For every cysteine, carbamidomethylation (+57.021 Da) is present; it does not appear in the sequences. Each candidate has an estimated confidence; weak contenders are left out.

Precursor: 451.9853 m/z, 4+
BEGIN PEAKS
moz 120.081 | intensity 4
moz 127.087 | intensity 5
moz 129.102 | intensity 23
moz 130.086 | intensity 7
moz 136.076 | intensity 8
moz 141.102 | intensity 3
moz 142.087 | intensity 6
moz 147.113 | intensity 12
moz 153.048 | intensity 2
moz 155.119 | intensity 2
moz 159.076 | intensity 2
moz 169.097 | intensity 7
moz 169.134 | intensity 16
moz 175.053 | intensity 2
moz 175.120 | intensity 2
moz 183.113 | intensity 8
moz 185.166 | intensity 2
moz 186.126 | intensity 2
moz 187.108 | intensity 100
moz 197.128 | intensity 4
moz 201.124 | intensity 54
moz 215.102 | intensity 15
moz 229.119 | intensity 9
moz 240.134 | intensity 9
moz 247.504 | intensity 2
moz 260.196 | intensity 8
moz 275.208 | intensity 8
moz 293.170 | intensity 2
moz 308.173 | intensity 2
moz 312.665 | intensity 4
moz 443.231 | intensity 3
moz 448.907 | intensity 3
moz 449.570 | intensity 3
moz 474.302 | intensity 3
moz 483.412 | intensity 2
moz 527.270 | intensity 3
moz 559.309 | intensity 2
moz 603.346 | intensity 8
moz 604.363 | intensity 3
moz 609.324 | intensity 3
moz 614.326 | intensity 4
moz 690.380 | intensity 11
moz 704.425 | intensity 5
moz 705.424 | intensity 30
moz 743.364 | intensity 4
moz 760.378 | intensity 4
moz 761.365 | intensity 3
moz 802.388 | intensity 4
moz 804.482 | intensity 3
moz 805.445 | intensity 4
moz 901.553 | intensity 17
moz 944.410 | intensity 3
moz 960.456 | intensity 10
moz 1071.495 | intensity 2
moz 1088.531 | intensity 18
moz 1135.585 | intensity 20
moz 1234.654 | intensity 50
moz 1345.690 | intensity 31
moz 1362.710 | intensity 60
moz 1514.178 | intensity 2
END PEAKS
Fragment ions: 120.081 -> immonium F | 129.102 -> y1-H2O | 130.086 -> y1-NH3 | 147.113 -> y1 | 187.108 -> a2 | 201.124 -> internal DL-CO | 215.102 -> b2 | 229.119 -> internal DL | 275.208 -> y2 | 293.170 -> y5-H2O^2+ | 474.302 -> y4 | 603.346 -> y5 | 1135.585 -> y9 | 1234.654 -> y10 | 1345.690 -> y11-NH3 | 1362.710 -> y11
Candidate sequences:
1) DVDLQVNRFDEAQKK (almost certain)
Formula: C77H125N23O27; Calculated mass: 1803.9115 Da; Precursor mass error: +0.3 ppm; Matched intensity: 62%; Cleavages seen: 8 of 14; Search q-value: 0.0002; Stretches of unproven order: D1-V2, D3-L4, N7-D10, A12-Q13

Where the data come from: Organisms in this study: Spodoptera frugiperda and Trichoplusia ni. Conditions of this sample: strain: High Five; material: cells; extract: tryptic peptides, high pH reversed-phase prefractionated; method: MaxQuant Andromeda peak list, HCD FTMS. The protease used was trypsin. Fragment m/z values are singly charged equivalents where a charge could be assigned, and as recorded otherwise.